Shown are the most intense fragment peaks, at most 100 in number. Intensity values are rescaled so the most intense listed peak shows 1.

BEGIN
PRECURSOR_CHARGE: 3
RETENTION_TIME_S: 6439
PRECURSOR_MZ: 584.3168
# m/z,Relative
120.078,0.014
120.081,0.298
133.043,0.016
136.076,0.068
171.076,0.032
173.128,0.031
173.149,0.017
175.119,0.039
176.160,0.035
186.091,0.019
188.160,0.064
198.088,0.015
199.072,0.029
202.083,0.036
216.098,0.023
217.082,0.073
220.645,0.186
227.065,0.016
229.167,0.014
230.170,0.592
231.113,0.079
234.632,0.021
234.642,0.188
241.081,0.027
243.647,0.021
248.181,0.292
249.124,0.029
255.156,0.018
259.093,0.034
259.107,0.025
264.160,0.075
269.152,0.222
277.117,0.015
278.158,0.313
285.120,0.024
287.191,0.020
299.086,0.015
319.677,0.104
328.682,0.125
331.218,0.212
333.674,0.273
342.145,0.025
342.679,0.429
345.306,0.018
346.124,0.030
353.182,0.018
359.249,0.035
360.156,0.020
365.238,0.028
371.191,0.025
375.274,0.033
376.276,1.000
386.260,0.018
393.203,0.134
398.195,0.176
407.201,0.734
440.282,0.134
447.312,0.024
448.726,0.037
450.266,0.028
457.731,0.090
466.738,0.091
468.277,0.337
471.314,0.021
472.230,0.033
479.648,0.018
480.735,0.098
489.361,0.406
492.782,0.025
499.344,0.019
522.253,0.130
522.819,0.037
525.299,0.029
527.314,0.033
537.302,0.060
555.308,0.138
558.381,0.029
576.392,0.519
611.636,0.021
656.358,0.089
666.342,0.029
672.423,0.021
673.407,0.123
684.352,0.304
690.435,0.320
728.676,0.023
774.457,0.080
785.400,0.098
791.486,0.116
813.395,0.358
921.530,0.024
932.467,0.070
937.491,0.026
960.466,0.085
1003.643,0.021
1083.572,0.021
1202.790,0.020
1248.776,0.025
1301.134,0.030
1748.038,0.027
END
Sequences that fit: {"[TMT6plex]-THSEEFTNSLK[TMT6plex]": "secure"}
Mods: a TMT 6/10/11-plex tag on the N-terminus and a TMT 6/10/11-plex tag on K11
Mass error: -1.0 ppm
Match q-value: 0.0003
From protein: SH2 domain-containing protein 4A (SH2D4A, Q9H788)
Residues: 116-126
Taxon: Homo sapiens
Measured neutral mass: 1749.929 Da
Residues the ladder does not order: none
Fragment ions: 120.081 is imm F, 198.088 is internal TN-H2O, 199.072 is internal SE-H2O, 202.083 is internal NS, 216.098 is internal TN, 217.082 is internal SE, 230.170 is whole tag, 231.113 is internal FT-H2O, 234.642 is b2²⁺, 241.081 is internal EE-H2O, 249.124 is internal FT, 259.093 is internal EE, 259.107 is internal EF-H2O, 269.152 is b3-H2O²⁺, 277.117 is internal EF, 278.158 is b3²⁺, 331.218 is b1, 333.674 is b4-H2O²⁺, 342.679 is b4²⁺, 346.124 is internal SEE, 359.249 is y1-NH3, 376.276 is y1, 398.195 is b5-H2O²⁺, 407.201 is b5²⁺, 440.282 is a2, 450.266 is b2-H2O, 468.277 is b2, 480.735 is b6²⁺, 489.361 is y2, 522.253 is b7-H2O²⁺, 525.299 is y7-H2O²⁺, 527.314 is a3, 537.302 is b3-H2O, 555.308 is b3, 558.381 is y3-H2O, 576.392 is y3, 656.358 is a4, 666.342 is b4-H2O, 672.423 is y4-H2O, 673.407 is y4-NH3, 684.352 is b4, 690.435 is y4, 774.457 is y5-NH3, 785.400 is a5, 791.486 is y5, 813.395 is b5, 921.530 is y6-NH3, 932.467 is a6, 960.466 is b6

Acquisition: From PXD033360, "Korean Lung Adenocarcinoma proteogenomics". organism=Homo sapiens. Conditions of this sample: material: lung tissue; clinical group: never-smoker lung adenocarcinoma without EGFR or ALK alteration; extract: tryptic peptides, high-pH reversed-phase fraction, global proteome; fraction: 11. The protease here was trypsin. Spectra were acquired by HCD fragmentation; the instrument was Q Exactive.